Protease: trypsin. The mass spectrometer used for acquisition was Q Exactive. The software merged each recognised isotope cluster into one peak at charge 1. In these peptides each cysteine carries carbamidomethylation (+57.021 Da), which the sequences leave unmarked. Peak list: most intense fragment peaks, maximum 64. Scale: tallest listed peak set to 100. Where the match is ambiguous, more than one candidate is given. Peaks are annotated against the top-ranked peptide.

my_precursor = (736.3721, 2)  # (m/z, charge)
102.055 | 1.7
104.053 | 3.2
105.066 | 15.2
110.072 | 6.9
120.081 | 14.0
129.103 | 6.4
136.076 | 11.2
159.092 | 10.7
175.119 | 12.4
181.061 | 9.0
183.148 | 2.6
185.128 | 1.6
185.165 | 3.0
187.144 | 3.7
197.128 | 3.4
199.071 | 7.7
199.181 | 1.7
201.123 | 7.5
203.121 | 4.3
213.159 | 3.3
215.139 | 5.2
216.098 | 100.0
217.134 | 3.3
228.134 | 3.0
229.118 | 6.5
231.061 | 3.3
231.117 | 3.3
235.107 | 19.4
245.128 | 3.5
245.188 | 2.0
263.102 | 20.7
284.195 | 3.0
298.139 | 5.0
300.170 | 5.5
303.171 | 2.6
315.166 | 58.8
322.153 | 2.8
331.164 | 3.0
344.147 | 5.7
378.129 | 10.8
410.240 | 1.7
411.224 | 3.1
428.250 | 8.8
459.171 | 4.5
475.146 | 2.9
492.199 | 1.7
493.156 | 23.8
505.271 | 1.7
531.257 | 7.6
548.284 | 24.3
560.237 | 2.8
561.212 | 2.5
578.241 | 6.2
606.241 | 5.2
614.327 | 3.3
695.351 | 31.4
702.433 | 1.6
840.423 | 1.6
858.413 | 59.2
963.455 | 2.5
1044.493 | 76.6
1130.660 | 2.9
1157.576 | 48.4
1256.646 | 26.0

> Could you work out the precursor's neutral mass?
(m/z − 1.00728) × 2 = 1470.730 Da.

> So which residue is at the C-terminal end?
Arginine, symbol R.

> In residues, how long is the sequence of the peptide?
Length: 11 residues.

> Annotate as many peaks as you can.
- 175.119: y1 +R
- 548.284: y4 +PFE
- 695.351: y5 +F
- 858.413: y6 +Y
- 1044.493: y7 +W
- 1157.576: y8 +L
- 1256.646: y9 +V
- 216.098: b2 +SQ
- 315.166: b3 +V
- 428.250: b4 +L
- 614.327: b5 +W
- 531.257: y4-NH3
- 199.071: b2-NH3
- 298.139: b3-NH3
- 410.240: b4-H2O
- 411.224: b4-NH3
- 185.165: int. VL-CO
- 213.159: int. VL
- 217.134: int. FP-CO
- 228.134: int. QV
- 245.128: int. FP
- 300.170: int. LW
- 102.055: imm(E)
- 120.081: imm(F)
- 136.076: imm(Y)
- 159.092: imm(W)

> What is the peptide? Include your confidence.
SQVLWYFPFER 99%